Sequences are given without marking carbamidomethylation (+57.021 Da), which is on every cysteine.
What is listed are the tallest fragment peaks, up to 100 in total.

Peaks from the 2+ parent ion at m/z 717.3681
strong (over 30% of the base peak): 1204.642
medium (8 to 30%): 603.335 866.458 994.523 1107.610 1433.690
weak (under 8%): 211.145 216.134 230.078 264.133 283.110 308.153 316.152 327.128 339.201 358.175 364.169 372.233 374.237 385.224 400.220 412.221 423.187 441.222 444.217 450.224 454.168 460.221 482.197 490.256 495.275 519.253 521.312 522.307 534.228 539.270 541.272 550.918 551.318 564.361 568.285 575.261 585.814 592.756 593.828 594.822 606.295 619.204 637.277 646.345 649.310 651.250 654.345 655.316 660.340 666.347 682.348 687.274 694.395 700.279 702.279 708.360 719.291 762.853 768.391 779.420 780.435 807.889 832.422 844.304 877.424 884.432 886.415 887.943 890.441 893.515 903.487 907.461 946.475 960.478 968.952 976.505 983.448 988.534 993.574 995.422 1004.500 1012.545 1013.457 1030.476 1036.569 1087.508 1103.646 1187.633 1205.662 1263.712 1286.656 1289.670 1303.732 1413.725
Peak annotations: 551.318 y5, 666.347 y6, 779.420 y7, 866.458 y8, 994.523 y9, 1107.610 y10, 1204.642 y11, 660.340 y12²⁺, 230.078 b2, 327.128 b3, 655.316 b6, 768.391 b7, 1030.476 b9, 1087.508 b10, 216.134 y2-H2O, 649.310 y6-NH3, 976.505 y9-H2O, 1187.633 y11-NH3, 593.828 y11-H2O²⁺, 423.187 b4-NH3, 1013.457 b9-NH3, 708.360 precursor-H2O²⁺, 211.145 internal-PL, 316.152 internal-SLD, 339.201 internal-PLQ, 654.345 internal-PLQSLD
Top candidate: NDPLQSLDFGLSK
Est. probability: 99%
Modifications: none
Molecular formula: C63H100N16O22
Monoisotopic mass: 1432.7198 Da
Matched intensity: 56%
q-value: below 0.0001

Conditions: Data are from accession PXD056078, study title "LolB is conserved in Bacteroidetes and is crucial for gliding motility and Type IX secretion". Species: Flavobacterium johnsoniae. Proteolysis: trypsin. Acquisition instrument: timsTOF Pro.